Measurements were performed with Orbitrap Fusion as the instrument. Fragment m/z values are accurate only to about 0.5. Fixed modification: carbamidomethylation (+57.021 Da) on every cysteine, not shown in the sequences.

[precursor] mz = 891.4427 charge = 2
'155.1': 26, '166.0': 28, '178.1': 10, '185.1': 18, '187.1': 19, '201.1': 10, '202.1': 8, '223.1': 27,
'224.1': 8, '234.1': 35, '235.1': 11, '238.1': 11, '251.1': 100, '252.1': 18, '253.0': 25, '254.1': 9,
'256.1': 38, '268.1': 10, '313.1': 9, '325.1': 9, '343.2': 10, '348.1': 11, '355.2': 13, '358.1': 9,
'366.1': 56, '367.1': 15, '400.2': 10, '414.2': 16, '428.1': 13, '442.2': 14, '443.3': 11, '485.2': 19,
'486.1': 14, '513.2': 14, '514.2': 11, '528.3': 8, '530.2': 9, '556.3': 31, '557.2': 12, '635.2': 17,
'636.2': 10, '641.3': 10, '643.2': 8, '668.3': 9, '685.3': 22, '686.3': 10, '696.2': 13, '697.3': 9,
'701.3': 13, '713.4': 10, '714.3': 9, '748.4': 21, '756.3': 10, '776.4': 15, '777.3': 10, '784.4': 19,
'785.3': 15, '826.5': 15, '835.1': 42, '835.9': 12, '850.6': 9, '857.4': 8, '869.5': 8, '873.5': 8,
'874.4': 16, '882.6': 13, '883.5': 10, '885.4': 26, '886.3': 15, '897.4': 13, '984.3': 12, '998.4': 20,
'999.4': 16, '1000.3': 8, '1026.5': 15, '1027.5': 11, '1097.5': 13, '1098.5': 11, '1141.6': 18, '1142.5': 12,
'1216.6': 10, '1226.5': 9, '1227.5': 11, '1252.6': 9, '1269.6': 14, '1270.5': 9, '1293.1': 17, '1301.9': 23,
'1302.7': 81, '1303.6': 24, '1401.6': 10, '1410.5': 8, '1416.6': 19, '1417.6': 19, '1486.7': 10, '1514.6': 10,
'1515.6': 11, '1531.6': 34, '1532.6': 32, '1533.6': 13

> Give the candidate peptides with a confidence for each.
LHDFQDEIVENSVTK(+8)
Probability correct: 0.99
Also possible: nothing close

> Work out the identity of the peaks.
b2 at 251.1 | b3 at 366.1 | y14(2+) at 835.1 | y2 at 256.1 | y13 at 1531.6 | y13 iso1 at 1532.6 | y5 at 556.3 | a2 at 223.1 | b7 at 885.4 | y1 at 155.1 | y6 at 685.3 | b8 at 998.4 | y7 at 784.4 | y12 at 1416.6 | a4 at 485.2 | y12 iso1 at 1417.6 | y10 at 1141.6 | b8 iso1 at 999.4 | y9 at 1026.5 | b7 iso1 at 886.3 | b3 iso1 at 367.1 | b4 at 513.2 | y4 at 442.2 | y11 at 1269.6 | b9 at 1097.5 | p-18(2+) at 882.6 | y3 at 355.2 | y8 at 897.4 | y10 iso1 at 1142.5 | y5 iso1 at 557.2 | b9 iso1 at 1098.5 | y2-18 at 238.1 | y9 iso1 at 1027.5 | b3-18 at 348.1 | b6 at 756.3 | b5 at 641.3 | y6 iso1 at 686.3 | y11-17 at 1252.6 | y11 iso1 at 1270.5 | b10 at 1226.5 | y6-17 at 668.3 | b12-17 at 1410.5 | a7 at 857.4

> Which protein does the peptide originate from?
E3 ubiquitin-protein ligase BRE1A (RNF20, Q5VTR2), residues 858 to 872.

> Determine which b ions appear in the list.
b2, b3, b4, b5, b6, b7, b8, b9 and b10.

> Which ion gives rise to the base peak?
At m/z 251.1 the ion is b2, which denotes the first 2 residues (LH), charge 1+.